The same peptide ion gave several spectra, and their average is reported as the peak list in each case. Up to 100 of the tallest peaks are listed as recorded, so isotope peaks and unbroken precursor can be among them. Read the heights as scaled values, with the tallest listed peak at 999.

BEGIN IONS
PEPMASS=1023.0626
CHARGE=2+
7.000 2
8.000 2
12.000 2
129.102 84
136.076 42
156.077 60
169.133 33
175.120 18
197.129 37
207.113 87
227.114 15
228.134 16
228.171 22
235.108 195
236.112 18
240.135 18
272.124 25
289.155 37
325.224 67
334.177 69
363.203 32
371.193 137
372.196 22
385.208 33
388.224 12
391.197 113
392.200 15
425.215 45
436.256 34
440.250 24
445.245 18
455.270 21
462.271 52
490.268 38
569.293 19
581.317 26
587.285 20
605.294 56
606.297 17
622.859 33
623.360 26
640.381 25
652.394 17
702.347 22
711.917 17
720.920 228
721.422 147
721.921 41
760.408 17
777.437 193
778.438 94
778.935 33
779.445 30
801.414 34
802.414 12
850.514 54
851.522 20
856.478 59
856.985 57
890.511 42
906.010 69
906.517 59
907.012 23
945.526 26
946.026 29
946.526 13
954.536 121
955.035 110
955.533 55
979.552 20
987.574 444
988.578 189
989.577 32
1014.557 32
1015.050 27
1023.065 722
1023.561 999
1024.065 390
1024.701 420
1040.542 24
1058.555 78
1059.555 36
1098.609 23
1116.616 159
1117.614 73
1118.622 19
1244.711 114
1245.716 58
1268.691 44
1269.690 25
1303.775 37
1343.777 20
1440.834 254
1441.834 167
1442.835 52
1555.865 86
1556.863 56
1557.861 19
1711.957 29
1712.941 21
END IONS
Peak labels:
- 156.077: y1 +H
- 227.114: y2 +A
- 425.215: y4 +PT
- 581.317: y5 +R
- 777.437: y7 +PV
- 987.574: y9 +PI
- 1116.616: y10 +E
- 1244.711: y11 +K
- 622.859: y11^2
- 1343.777: y12 +V
- 1440.834: y13 +P
- 720.920: y13^2
- 1555.865: y14 +D
- 1711.957: y16 +GV
- 856.478: y16^2
- 906.010: y17^2 +V
- 235.108: b2 +AY
- 334.177: b3 +V
- 391.197: b4 +G
- 490.268: b5 +V
- 605.294: b6 +D
- 702.347: b7 +P
- 801.414: b8 +V
- 1058.555: b10 +KE
- 1268.691: b12 +PI
- 945.526: b18^2
- 760.408: y7-NH3
- 1098.609: y10-H2O
- 711.917: y13-H2O^2
- 587.285: b6-H2O
- 1040.542: b10-H2O
- 207.113: a2
- 363.203: a4
- 462.271: a5
- 1014.557: parent-NH3^2
- 1023.065: parent^2
- 169.133: int PV-CO
- 197.129: int PV
- 228.171: int VK
- 272.124: int GVD
- 325.224: int PVK
- 371.193: int VGVD
- 440.250: int DPVK
- 136.076: immonium Y
- 236.112: b2 M+1
- 372.196: int VGVD M+1
- 392.200: b4 M+1
- 606.297: b6 M+1
- 623.360: y11^2 M+1
- 721.422: y13^2 M+1
- 721.921: y13^2 M+2
- 778.438: y7 M+1
- 779.445: y7 M+2
- 802.414: b8 M+1
- 856.985: y16^2 M+1
- 906.517: y17^2 M+1
- 907.012: y17^2 M+2
- 946.026: b18^2 M+1
- 946.526: b18^2 M+2
- 988.578: y9 M+1
- 989.577: y9 M+2
- 1015.050: parent-NH3^2 M+1
- 1023.561: parent^2 M+1
- 1024.065: parent^2 M+2
- 1059.555: b10 M+1
- 1117.614: y10 M+1
- 1118.622: y10 M+2
- 1245.716: y11 M+1
- 1269.690: b12 M+1
- 1441.834: y13 M+1
- 1442.835: y13 M+2
- 1556.863: y14 M+1
- 1557.861: y14 M+2
- 1712.941: y16 M+1
Sequence: AYVGVDPVKEPIPVRPTAH, probability 99%
Elemental formula: C94H149N25O26
Matched intensity: 84%
Bonds covered: 14 of 18
Protein: Fumarate reductase flavoprotein subunit (frdA, P00363)

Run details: Origin (species): Escherichia coli. Fragmentation mode: HCD.